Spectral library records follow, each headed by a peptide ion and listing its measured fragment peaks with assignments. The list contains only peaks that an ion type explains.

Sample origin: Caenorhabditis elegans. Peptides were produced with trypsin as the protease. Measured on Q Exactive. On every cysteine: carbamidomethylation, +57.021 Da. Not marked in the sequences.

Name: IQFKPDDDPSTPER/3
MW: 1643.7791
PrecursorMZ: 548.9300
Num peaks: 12
175.118 13 y(1)
225.123 10 b(2)-NH3
242.149 26 b(2)
343.676 17 y(6)++
389.216 7 b(3)
401.215 29 y(3)
502.259 26 y(4)
589.294 36 y(5)
686.348 100 y(6)
757.847 16 y(13)-NH3++
959.440 10 b(8)
1128.478 64 y(10)
Reliability: 90%